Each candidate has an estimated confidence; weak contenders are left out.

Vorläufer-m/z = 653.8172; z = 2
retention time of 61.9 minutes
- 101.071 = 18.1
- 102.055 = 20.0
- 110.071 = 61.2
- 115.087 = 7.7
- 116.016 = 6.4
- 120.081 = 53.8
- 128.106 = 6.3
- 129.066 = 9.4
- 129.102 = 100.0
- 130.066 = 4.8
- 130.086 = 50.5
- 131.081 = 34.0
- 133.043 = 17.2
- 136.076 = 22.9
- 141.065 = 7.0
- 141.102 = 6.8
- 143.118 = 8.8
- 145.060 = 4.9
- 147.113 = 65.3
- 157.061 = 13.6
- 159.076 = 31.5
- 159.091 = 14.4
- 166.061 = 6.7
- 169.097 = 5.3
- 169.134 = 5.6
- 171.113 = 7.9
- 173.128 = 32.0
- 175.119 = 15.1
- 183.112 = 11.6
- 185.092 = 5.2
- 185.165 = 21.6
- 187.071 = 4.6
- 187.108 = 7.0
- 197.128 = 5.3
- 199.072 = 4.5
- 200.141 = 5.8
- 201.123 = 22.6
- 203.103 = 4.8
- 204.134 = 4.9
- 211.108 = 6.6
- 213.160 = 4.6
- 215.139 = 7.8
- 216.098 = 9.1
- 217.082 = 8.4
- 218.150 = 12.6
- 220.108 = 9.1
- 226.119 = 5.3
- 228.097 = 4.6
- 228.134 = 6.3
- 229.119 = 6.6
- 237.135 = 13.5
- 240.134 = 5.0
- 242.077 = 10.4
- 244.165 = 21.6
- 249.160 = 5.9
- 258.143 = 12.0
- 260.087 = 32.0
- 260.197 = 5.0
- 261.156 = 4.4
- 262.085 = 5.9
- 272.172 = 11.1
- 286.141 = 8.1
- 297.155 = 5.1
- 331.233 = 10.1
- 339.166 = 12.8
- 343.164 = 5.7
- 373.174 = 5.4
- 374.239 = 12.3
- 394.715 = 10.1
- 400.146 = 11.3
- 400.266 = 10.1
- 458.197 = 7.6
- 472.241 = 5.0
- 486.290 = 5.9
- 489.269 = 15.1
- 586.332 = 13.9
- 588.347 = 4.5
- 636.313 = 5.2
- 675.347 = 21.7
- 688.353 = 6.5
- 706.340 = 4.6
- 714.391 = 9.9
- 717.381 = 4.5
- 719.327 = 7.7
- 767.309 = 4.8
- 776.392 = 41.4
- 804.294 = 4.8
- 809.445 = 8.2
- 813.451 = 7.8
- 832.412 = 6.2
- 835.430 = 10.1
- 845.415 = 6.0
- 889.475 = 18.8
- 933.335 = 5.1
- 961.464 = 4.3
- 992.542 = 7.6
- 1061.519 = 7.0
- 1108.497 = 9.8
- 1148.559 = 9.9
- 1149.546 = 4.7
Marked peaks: 147.113 (y(1)) | 260.197 (y(2)) | 374.239 (y(3)) | 489.269 (y(4)) | 675.347 (y(5)) | 776.392 (y(6)) | 889.475 (y(7)) | 1061.519 (y(8)) | 1148.559 (y(9)) | 159.076 (b(2)) | 129.102 (y(1)-18) | 130.086 (y(1)-17) | 472.241 (y(4)-17) | 141.065 (b(2)-18) | 228.097 (b(3)-18) | 400.146 (b(4)-18) | 131.081 (a(2)) | 343.164 (int DNL) | 373.174 (int SD(cam)L) | 159.091 (imm. W)
Match: SASD(cam)LTWDNLK
Probability: 90%
Lower-ranked matches: -
Mods: carbamidomethylation on D4
Monoisotopic mass: 1305.6201 Da
Mass error: -0.2 ppm
Matched intensity: 36%
Bond coverage: 9 of 10
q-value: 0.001
Measured neutral mass: 1305.620 Da

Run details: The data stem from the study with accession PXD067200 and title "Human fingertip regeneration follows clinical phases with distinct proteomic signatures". The sample was obtained from Homo sapiens. Proteins were digested with trypsin. MS/MS acquired on Q Exactive HF.